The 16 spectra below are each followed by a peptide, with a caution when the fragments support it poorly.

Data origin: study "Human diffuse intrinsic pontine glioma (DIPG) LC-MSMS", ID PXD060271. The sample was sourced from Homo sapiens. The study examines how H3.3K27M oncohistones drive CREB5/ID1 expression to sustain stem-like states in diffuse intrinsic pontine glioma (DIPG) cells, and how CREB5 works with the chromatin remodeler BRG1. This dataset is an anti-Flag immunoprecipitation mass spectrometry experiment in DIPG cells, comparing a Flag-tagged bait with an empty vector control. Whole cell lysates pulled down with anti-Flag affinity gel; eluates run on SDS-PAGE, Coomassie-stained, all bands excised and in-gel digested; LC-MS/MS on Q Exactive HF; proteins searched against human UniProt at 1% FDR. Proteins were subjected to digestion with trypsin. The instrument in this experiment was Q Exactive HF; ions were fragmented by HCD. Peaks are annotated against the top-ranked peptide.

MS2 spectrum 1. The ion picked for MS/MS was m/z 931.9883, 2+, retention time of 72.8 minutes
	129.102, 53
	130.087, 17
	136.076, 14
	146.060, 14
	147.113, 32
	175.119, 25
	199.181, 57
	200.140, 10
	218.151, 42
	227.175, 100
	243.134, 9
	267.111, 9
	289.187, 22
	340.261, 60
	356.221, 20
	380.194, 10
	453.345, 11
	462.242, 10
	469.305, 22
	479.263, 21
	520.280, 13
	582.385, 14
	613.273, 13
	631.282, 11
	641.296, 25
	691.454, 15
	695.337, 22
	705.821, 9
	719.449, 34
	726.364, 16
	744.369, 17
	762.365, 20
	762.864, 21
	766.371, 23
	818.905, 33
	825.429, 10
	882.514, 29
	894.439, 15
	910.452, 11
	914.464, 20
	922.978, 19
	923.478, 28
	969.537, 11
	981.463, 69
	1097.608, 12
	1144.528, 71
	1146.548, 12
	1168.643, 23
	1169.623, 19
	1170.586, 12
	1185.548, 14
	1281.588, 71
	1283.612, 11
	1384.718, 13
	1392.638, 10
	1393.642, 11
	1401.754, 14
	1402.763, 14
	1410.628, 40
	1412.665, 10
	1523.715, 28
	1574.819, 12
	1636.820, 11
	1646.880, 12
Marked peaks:
y1: 147.113
y2: 218.151
y3: 289.187
y4: 479.263
y6: 695.337
y7: 766.371
y8: 894.439
y9: 981.463
y10: 1144.528
y11: 1281.588
y11^2+: 641.296
y12: 1410.628
y12^2+: 705.821
y13: 1523.715
y13^2+: 762.365
y14: 1636.820
y14^2+: 818.905
b2: 227.175
b3: 340.261
b4: 453.345
b5: 582.385
b6: 719.449
b7: 882.514
b8: 969.537
b9: 1097.608
b10: 1168.643
b12: 1384.718
y1-18: 129.102
y1-17: 130.087
y2-18: 200.140
y4-17: 462.242
y12-18: 1392.638
a2: 199.181
a6: 691.454
prec-18^2+: 922.978
prec-17^2+: 923.478
int. LE: 243.134
int. EH: 267.111
int. ILE: 356.221
int. LEH: 380.194
int. IILE: 469.305
imm(Y): 136.076
y13^2+ iso1: 762.864
y12-18 iso1: 1393.642
Sequence: LIILEHYSQASEW(+3.99)AAK - 90%
Precursor error: +2.5 ppm
Residues the ladder does not order: S11-E12

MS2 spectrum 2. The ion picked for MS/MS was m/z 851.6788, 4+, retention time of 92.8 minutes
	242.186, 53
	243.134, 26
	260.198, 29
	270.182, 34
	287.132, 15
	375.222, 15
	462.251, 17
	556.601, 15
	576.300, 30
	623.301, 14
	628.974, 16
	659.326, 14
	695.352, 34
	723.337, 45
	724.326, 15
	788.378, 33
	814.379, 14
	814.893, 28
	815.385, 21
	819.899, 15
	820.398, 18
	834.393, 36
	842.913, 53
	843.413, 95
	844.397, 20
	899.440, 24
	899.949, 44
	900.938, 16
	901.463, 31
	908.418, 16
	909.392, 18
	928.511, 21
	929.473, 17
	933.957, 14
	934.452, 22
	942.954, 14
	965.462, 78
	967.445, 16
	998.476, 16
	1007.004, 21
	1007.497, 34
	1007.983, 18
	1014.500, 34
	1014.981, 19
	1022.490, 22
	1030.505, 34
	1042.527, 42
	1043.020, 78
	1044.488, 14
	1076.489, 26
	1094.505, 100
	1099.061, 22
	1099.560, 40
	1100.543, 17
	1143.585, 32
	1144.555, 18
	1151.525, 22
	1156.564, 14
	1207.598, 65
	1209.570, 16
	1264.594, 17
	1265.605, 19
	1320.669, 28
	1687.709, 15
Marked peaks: -
Sequence: unknown

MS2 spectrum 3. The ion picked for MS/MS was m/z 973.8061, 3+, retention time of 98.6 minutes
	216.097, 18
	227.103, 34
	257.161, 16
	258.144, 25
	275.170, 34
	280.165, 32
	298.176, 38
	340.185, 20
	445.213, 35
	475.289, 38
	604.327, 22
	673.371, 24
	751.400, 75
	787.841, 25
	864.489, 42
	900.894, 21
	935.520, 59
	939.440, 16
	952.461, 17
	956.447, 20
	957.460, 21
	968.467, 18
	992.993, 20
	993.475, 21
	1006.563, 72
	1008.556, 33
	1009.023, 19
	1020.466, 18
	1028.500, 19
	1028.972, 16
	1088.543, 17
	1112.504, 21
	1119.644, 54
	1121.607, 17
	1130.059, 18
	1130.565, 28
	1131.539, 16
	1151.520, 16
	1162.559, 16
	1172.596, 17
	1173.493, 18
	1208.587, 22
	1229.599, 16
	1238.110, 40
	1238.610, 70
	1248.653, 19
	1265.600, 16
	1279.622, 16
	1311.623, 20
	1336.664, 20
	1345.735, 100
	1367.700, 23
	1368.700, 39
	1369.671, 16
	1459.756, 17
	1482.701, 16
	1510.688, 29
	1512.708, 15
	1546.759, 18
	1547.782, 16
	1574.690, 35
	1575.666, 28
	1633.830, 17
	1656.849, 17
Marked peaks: -
Sequence: unidentified

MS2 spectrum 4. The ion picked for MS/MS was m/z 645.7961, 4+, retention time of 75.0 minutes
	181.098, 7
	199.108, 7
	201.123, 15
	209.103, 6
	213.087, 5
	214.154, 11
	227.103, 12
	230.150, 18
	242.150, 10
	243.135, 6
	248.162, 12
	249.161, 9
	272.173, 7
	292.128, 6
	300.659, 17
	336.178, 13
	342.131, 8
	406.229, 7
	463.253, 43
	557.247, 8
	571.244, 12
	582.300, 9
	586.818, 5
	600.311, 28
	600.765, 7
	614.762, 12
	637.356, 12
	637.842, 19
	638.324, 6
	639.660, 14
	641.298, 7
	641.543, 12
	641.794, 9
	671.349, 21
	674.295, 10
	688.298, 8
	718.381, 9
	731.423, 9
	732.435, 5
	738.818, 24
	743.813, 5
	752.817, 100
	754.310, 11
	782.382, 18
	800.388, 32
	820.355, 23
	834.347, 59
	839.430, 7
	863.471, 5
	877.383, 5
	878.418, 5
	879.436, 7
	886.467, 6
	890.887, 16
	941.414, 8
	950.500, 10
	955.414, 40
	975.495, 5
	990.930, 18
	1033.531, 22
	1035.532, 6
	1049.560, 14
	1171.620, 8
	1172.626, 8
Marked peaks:
y2: 248.162
y4: 406.229
y5: 463.253
y6: 600.311
y6^2+: 300.659
y7: 671.349
y7^2+: 336.178
y8: 800.388
b2: 201.123
y2-18: 230.150
y6-18: 582.300
y8-18: 782.382
prec-18^4+: 641.298
prec-17^4+: 641.543
prec-17^4+ iso1: 641.794
Sequence: SLYQSAGVAPESFEYIEAHGTGTK, carrying a calcium ion in place of two protons (+37.947 Da) at an undetermined site - 40%

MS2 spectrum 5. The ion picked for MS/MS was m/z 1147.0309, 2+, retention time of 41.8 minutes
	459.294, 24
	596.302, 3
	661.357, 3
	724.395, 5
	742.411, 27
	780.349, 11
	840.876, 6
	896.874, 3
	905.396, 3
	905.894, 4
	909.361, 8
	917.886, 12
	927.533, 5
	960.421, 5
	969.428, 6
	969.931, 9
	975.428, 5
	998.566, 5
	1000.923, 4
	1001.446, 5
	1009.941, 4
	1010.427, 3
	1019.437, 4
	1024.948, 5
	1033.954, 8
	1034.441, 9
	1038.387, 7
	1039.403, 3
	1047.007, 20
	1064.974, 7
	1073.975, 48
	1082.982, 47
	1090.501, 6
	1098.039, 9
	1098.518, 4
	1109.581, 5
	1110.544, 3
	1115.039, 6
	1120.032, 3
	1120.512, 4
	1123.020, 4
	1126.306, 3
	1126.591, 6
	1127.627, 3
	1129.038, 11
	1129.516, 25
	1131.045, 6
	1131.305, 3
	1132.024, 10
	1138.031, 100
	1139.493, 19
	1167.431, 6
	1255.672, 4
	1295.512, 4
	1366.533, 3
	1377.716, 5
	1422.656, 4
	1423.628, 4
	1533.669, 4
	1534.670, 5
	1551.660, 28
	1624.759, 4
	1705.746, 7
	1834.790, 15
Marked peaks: -
Sequence: no reliable match

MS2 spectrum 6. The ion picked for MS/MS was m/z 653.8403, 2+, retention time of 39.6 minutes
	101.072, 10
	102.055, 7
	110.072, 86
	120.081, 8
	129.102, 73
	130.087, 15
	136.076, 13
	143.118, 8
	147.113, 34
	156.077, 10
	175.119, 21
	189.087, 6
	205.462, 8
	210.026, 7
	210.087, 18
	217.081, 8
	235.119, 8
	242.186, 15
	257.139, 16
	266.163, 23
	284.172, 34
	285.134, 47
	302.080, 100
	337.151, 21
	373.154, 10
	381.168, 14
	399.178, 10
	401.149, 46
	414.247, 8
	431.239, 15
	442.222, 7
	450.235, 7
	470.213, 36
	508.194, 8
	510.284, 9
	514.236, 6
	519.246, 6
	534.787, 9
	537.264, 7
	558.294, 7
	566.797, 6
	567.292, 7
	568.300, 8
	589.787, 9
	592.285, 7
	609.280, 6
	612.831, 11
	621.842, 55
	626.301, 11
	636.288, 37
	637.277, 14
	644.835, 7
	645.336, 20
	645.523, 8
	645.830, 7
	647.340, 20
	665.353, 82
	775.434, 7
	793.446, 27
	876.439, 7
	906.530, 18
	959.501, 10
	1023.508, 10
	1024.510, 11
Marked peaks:
y1: 147.113
y2: 284.172
y3: 431.239
y4: 568.300
y5: 665.353
y6: 793.446
y7: 906.530
b3: 302.080
b4: 401.149
b5: 514.236
b8: 876.439
b9: 1023.508
y1-18: 129.102
y1-17: 130.087
y2-18: 266.163
b4-64: 337.151
b5-64: 450.235
a4: 373.154
prec-64^2+: 621.842
prec-18^2+: 644.835
int. PH: 235.119
int. LK: 242.186
int. HF-28: 257.139
int. HF: 285.134
int. KPHF: 510.284
int. PHFH: 519.246
imm(H): 110.072
imm(F): 120.081
b9 iso1: 1024.510
Sequence: N(-17.03)GM(+15.99)VLKPHFHK - 75%

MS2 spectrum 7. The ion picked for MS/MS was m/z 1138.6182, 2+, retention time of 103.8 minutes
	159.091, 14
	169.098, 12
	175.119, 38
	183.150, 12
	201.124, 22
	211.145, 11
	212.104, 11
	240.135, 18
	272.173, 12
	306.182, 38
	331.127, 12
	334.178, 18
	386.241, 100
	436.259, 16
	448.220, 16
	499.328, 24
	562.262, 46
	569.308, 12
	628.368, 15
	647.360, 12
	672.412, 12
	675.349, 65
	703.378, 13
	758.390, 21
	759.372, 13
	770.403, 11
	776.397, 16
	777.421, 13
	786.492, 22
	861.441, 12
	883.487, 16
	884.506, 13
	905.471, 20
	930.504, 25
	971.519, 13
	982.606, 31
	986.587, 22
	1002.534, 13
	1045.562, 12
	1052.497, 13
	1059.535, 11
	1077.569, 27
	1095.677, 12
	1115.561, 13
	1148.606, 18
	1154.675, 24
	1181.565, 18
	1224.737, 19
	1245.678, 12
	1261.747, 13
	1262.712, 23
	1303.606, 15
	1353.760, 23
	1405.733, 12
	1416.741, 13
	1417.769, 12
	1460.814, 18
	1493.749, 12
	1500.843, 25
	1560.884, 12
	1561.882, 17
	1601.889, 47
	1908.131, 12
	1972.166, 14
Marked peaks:
y4: 386.241
y5: 499.328
y6: 628.368
y10: 982.606
y11: 1095.677
y12: 1224.737
y13: 1353.760
y14: 1500.843
y15: 1601.889
b2: 334.178
b3: 448.220
b4: 562.262
b5: 675.349
b6: 776.397
b8: 1052.497
b9: 1181.565
y2-17: 201.124
b6-18: 758.390
b6-17: 759.372
a2: 306.182
int. PA: 169.098
int. IP-28: 183.150
int. IP: 211.145
int. PAA: 240.135
Sequence: (+57.02)-LYNNITFEELGALLEIPAAK - 75%

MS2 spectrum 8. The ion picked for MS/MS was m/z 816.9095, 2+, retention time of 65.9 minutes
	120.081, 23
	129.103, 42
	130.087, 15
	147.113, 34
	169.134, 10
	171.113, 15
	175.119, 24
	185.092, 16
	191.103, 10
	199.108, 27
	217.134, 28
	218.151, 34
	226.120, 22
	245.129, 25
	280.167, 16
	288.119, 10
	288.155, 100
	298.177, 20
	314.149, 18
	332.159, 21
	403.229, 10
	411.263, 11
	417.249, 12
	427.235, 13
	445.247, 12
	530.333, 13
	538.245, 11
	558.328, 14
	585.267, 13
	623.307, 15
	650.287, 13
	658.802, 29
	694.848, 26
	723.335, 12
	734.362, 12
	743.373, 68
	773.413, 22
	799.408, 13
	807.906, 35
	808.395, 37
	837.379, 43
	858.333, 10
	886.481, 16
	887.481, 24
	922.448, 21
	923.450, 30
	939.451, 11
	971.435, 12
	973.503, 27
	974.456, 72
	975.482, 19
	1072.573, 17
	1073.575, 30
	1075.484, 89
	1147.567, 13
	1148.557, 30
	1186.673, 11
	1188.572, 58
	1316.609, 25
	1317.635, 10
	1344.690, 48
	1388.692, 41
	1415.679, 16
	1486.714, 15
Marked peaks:
y1: 147.113
y2: 218.151
y6: 723.335
y7: 837.379
y9: 1075.484
y9^2+: 538.245
y10: 1188.572
y12: 1388.692
y12^2+: 694.848
y13^2+: 743.373
b2: 245.129
b3: 332.159
b4: 445.247
b5: 558.328
b11: 1316.609
b11^2+: 658.802
b12: 1415.679
b13: 1486.714
y1-18: 129.103
y1-17: 130.087
y13-18^2+: 734.362
b3-18: 314.149
b4-18: 427.235
b11-17^2+: 650.287
a2: 217.134
a4: 417.249
a5: 530.333
prec-18^2+: 807.906
prec-17^2+: 808.395
int. VA: 171.113
int. PS: 185.092
int. PSL-18: 280.167
int. PSL: 298.177
int. PSLL: 411.263
imm(F): 120.081
Sequence: FPSLLTHNENM(+31.99)VAK - 85%
Precursor error: +4.1 ppm
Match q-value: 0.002
Residues the ladder does not order: T6-H7, E9-M11

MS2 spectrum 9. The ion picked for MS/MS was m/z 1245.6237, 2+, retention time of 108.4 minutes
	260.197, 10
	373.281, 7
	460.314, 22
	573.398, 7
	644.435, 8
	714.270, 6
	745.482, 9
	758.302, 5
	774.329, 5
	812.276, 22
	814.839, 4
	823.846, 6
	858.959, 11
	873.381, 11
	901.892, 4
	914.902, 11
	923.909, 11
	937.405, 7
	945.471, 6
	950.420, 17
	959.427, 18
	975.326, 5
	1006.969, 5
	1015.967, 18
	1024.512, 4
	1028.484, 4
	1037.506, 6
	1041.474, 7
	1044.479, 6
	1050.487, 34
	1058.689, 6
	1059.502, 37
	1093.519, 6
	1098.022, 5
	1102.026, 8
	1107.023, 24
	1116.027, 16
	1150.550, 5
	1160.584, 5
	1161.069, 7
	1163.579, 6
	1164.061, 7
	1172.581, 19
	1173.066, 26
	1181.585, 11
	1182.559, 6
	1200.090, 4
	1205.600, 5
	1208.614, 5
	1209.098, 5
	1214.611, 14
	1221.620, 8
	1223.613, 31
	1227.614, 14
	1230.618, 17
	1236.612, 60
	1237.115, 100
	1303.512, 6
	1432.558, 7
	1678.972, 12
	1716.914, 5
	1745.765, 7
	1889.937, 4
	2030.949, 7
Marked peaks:
y2: 260.197
y3: 373.281
y4: 460.314
y5: 573.398
y6: 644.435
y7: 745.482
y10: 1058.689
y16: 1678.972
y23^2+: 1160.584
b9: 812.276
b10: 975.326
b14: 1303.512
b15: 1432.558
b18: 1745.765
b21: 2030.949
prec-18^2+: 1236.612
prec-17^2+: 1237.115
Sequence: AVSDASAGDYGSAIETLVTAISLIK + a potassium ion in place of a proton (+37.956 Da) (site open) - 40%

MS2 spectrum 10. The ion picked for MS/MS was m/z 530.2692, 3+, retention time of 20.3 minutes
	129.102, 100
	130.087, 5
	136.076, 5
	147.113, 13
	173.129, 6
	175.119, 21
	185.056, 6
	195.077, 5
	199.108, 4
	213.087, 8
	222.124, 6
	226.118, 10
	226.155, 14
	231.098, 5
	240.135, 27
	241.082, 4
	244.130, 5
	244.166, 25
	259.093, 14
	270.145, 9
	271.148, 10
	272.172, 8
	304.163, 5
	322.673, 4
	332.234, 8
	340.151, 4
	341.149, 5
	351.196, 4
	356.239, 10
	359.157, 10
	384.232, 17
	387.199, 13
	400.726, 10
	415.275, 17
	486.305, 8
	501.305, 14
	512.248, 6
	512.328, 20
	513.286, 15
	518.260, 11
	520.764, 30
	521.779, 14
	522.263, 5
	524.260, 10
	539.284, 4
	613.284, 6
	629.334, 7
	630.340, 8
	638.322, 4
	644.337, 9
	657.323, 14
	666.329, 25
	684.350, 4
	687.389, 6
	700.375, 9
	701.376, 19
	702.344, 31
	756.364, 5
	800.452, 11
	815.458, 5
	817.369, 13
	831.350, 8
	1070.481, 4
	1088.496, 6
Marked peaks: -
Sequence: unidentified

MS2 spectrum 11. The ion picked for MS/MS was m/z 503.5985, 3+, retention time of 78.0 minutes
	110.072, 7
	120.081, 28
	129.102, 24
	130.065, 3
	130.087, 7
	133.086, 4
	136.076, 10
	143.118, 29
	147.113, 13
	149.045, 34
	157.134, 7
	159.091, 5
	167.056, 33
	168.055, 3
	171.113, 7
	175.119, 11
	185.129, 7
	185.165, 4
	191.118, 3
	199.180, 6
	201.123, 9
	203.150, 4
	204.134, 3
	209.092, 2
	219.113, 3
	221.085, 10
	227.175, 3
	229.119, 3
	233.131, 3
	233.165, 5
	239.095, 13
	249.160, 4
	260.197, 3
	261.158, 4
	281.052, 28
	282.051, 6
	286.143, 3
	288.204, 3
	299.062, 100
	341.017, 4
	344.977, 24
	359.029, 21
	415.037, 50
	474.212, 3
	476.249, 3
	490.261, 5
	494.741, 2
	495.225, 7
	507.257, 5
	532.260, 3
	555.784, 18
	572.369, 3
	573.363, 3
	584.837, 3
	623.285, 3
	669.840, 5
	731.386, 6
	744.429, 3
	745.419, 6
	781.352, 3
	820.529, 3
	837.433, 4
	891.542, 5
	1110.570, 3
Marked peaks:
y1: 147.113
y2: 260.197
y5: 573.363
y6: 745.419
y8^2+: 507.257
y9: 1110.570
y9^2+: 555.784
y11^2+: 669.840
b2: 171.113
b3: 286.143
y1-18: 129.102
y1-17: 130.087
a2: 143.118
imm(H): 110.072
Sequence: AVDIPHMD(+57.02)IEALK - 50%; alternatively AVDIPH(+57.02)MDIEALK - 15%
These differ only in where the modification sits.

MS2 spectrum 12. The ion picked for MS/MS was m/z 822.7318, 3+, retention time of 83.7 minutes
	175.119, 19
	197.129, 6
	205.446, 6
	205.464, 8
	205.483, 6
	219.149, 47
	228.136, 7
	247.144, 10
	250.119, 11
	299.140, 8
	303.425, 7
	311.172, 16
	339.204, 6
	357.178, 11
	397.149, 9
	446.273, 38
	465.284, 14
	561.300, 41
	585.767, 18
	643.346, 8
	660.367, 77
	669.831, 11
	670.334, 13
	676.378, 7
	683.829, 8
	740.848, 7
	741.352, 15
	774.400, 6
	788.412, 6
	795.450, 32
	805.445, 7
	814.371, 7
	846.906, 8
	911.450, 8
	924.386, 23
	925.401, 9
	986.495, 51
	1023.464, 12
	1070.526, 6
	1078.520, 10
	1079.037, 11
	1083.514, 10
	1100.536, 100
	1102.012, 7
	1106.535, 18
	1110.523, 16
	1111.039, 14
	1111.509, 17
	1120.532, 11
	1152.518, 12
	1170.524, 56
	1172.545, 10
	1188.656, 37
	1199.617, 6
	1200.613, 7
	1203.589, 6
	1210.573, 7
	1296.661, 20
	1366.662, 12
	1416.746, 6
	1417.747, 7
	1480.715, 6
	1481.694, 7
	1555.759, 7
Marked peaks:
y1: 175.119
y4: 446.273
y5: 561.300
y6: 660.367
y8: 986.495
y9: 1100.536
y10: 1199.617
y11: 1296.661
y14: 1555.759
y15^2+: 846.906
y20^2+: 1110.523
b2: 247.144
b8: 911.450
b11: 1170.524
b11^2+: 585.767
b13: 1366.662
b13^2+: 683.829
b14^2+: 740.848
y6-17: 643.346
y9-17: 1083.514
y20-64^2+: 1078.520
y20-17^2+: 1102.012
b11-64: 1106.535
b11-18: 1152.518
b12-64: 1203.589
a2: 219.149
int. PV: 197.129
int. PVN: 311.172
int. HSGD: 397.149
y10 iso1: 1200.613
Sequence: FVD(-18.01)GLM(+15.99)IHSGDPVNYYVDTAVR - 85%
Precursor error: +2.0 ppm
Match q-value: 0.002
Residues the ladder does not order: F1-V2, D3-I7, S9-D11, T19-V21

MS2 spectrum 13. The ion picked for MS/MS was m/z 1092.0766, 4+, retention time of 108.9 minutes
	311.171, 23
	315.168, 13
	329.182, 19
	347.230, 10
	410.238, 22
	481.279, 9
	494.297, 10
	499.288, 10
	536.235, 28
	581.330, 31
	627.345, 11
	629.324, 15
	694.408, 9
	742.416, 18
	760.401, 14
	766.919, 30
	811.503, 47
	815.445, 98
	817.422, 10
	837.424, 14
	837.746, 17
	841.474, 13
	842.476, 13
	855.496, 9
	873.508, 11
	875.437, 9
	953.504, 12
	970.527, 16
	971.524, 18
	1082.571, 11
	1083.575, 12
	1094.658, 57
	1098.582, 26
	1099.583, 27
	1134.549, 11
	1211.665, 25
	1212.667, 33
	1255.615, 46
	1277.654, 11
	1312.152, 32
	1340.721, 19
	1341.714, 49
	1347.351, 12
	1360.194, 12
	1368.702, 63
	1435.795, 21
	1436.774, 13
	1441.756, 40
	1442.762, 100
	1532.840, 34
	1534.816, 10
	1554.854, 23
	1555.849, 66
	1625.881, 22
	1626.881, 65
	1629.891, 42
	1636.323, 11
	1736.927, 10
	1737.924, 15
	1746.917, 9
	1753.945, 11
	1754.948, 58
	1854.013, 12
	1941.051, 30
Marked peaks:
y8: 811.503
y11: 1094.658
y14: 1435.795
y15: 1532.840
y15^2+: 766.919
y16: 1629.891
y16^2+: 815.445
b11: 1277.654
b19^2+: 1134.549
b21^2+: 1255.615
b22^2+: 1312.152
b23^2+: 1368.702
b28^2+: 1636.323
b23-17^2+: 1360.194
int. LSQ-18: 311.171
int. NLS: 315.168
int. LSQ: 329.182
int. PPPED: 536.235
Sequence: VNLSQDLEHQLQNIIQELNLEILPPPEDPSVPVALNIGK with a potassium ion in place of a proton (+37.956 Da); the site is not settled - 40%

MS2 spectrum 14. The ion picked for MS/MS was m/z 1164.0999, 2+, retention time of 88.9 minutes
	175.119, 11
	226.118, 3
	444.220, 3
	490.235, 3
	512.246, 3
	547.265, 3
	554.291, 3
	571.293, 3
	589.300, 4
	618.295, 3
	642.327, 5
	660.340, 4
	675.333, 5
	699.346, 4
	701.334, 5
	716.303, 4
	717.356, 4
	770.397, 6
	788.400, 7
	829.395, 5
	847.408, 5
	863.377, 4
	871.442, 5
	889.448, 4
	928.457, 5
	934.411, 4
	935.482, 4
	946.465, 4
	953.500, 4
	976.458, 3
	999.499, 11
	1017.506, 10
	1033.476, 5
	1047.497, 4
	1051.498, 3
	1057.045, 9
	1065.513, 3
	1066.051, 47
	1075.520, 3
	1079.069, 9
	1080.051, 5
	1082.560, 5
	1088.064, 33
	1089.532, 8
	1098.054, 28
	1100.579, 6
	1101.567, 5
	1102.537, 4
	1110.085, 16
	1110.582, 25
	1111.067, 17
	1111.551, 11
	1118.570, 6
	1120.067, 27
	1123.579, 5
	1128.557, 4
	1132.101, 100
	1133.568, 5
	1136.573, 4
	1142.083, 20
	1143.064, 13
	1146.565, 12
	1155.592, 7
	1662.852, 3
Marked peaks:
y1: 175.119
y15^2+: 770.397
y23^2+: 1128.557
b6: 589.300
b7: 660.340
b8: 717.356
b9: 788.400
b10: 889.448
b11: 946.465
b12: 1017.506
y23-17^2+: 1120.067
b6-18: 571.293
b7-18: 642.327
b8-18: 699.346
b10-18: 871.442
b11-18: 928.457
b12-64: 953.500
b12-18: 999.499
b13-64: 1100.579
b13-18: 1146.565
prec-64^2+: 1132.101
prec-17^2+: 1155.592
Sequence: AVIGM(+15.99)TAGATGAFVGTPAEVALIR with a potassium ion in place of a proton (+37.956 Da) (unlocalised) - 40%

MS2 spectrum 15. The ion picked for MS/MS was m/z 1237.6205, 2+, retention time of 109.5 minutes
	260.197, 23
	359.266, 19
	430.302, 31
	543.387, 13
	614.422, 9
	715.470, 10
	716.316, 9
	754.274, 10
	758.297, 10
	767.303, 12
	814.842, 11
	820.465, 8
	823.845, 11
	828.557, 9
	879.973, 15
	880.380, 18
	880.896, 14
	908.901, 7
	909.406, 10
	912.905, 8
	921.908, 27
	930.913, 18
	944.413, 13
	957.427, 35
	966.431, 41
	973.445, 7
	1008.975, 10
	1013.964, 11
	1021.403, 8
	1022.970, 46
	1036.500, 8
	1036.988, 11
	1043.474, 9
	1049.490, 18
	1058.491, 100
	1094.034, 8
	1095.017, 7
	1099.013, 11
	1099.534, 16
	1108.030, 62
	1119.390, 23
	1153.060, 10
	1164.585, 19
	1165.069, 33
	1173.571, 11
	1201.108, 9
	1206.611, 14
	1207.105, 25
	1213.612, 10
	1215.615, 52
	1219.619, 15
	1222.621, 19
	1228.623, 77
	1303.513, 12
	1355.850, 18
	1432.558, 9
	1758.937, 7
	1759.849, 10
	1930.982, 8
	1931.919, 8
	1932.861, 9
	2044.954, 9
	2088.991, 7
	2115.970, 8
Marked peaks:
y2: 260.197
y3: 359.266
y4: 430.302
y5: 543.387
y6: 614.422
y7: 715.470
y8: 828.557
y13: 1355.850
y16: 1758.937
y16^2+: 879.973
y18: 1930.982
b9: 716.316
b11: 966.431
b12: 1119.390
b14: 1303.513
b15: 1432.558
b21: 2044.954
b22: 2115.970
y20-17^2+: 1036.500
prec-18^2+: 1228.623
Sequence: AVSGASAGDYSDAIETLLTAIAVIK + a calcium ion in place of two protons (+37.947 Da) (site open) - 90%

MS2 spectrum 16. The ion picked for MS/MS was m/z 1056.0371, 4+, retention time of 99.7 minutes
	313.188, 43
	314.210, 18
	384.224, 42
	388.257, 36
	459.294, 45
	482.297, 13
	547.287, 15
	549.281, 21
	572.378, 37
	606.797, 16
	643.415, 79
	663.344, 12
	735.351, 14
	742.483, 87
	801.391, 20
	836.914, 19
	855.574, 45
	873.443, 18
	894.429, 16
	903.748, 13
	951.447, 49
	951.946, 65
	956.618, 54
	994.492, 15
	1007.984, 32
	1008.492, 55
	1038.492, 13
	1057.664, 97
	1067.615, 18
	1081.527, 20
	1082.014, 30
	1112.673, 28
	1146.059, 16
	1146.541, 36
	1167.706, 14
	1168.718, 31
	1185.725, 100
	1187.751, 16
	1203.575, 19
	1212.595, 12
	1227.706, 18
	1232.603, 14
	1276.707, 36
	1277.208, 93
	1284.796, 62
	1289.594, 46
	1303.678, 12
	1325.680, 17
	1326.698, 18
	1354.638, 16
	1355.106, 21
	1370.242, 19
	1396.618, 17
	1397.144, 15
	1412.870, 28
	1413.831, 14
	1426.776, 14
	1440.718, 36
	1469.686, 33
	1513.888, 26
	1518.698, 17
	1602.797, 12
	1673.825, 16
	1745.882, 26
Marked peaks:
y4: 388.257
y5: 459.294
y6: 572.378
y7: 643.415
y8: 742.483
y9: 855.574
y10: 956.618
y11: 1057.664
y12: 1185.725
y13: 1284.796
y14: 1412.870
y15: 1513.888
b3: 313.188
b4: 384.224
b5: 547.287
b7: 735.351
b10^2+: 549.281
b11: 1212.595
b11^2+: 606.797
b12: 1325.680
b12^2+: 663.344
b14^2+: 801.391
b15^2+: 836.914
b17^2+: 951.447
b18^2+: 1007.984
b19^2+: 1081.527
b20^2+: 1146.059
b21^2+: 1203.575
b27^2+: 1518.698
y3-17: 314.210
y12-18: 1167.706
b25-17^2+: 1396.618
b17^2+ iso1: 951.946
b18^2+ iso1: 1008.492
Sequence: AIQAYGMKPHDIFEANDLFEN(+0.98)GNMTQVQTTLVALAGLAK - 40%; alternatively AIQAYGMKPHDIFEAN(+0.98)DLFENGNMTQVQTTLVALAGLAK - 40%; alternatively AIQAYGMKPHDIFEANDLFENGNMTQVQTTLVALAGLAK via the M+1 peak - 10%; alternatively AIQAYGMKPHDIFEANDLFENGN(+0.98)MTQVQTTLVALAGLAK - 5%